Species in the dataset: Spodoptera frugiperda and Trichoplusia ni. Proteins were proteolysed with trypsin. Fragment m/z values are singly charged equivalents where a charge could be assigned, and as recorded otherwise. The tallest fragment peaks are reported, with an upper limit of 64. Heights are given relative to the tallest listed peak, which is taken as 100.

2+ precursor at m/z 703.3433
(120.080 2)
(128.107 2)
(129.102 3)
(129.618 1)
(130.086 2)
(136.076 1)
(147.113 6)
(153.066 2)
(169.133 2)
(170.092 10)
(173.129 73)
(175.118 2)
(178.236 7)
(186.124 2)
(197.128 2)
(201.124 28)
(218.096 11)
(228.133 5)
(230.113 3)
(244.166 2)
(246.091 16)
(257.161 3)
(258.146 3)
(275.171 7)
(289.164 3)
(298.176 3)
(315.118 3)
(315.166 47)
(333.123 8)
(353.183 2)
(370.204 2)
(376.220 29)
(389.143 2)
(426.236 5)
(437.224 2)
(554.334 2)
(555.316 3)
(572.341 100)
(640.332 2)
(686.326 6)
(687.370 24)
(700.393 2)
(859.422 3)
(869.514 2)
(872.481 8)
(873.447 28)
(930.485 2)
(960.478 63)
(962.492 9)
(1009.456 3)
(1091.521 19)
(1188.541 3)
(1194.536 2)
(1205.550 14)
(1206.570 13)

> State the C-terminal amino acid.
Lysine, written K.

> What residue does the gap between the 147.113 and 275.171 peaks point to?
A difference of 128.058 is observed; it matches glutamine (Q), residue mass 128.059.

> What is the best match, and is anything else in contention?
#1 SINMSWDPVTQK, probability 99%

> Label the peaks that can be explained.
- y1-H2O, 129.102
- y1-NH3, 130.086
- y1, 147.113
- PV-CO internal, 169.133
- a2, 173.129
- PV internal, 197.128
- b2, 201.124
- NM-CO internal, 218.096
- IN internal, 228.133
- TQ internal, 230.113
- NM internal, 246.091
- y2-H2O, 257.161
- y2-NH3, 258.146
- y2, 275.171
- PVT internal, 298.176
- b3, 315.166
- NMS internal, 333.123
- y3, 376.220
- SWD internal, 389.143
- PVTQ internal, 426.236
- y7(2+), 437.224
- y5-H2O, 554.334
- y5-NH3, 555.316
- y5, 572.341
- y6, 687.370
- y7, 873.447
- y8, 960.478
- y9, 1091.521
- y10-NH3, 1188.541
- y10, 1205.550

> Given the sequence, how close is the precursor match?
The deviation from the calculated m/z of 703.3427 is +0.9 ppm.

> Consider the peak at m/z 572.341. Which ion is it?
At m/z 572.341: y5, corresponding to the last 5 residues (PVTQK), charge 1+.

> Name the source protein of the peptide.
Poly(U)-binding-splicing factor half pint isoform X1 (LOC118274125, A0A9R0DC93, Spodoptera frugiperda), residues 189 to 200 (shared; other genes: 2).

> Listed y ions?
y1, y2, y3, y5, y6, y7, y8, y9 and y10.